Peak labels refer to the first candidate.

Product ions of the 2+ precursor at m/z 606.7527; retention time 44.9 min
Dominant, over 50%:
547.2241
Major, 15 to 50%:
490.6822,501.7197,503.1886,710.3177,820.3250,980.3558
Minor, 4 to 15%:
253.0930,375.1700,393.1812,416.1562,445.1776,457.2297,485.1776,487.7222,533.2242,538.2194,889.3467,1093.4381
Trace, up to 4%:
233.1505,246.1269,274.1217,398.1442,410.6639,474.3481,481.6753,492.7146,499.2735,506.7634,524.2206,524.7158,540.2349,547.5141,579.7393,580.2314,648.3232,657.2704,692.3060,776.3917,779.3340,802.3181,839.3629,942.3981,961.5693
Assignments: 233.15 is y_2, 393.18 is y_3, 710.32 is y_6, 253.09 is b_2, 416.16 is b_3, 503.19 is b_4, 820.33 is b_7, 410.66 is b_7(2+), 980.36 is b_8, 490.68 is b_8(2+), 1093.44 is b_9, 547.22 is b_9(2+), 375.17 is y_3-H2O, 692.31 is y_6-H2O, 779.33 is y_7-H2O, 942.40 is y_8-H2O, 540.23 is y_9-H2O(2+), 398.14 is b_3-H2O, 485.18 is b_4-H2O, 802.32 is b_7-H2O, 481.68 is b_8-H2O(2+), 538.22 is b_9-H2O(2+), 246.13 is int C[Carbamidomethyl]L-CO, 274.12 is int C[Carbamidomethyl]L
Plausible peptides: {"DHYSPGYC[Carbamidomethyl]LT": "99%"}
Mods: carbamidomethylation on C8
Monoisotopic mass: 1211.4917 Da
Precursor error: -0.7 ppm
Bonds covered: 6 of 9

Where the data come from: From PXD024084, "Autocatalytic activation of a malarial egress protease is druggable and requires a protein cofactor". The origin of the sample is Plasmodium falciparum 3D7. The enzyme used for digestion was trypsin. MS instrument: Orbitrap Fusion Lumos | fragmentation: CID.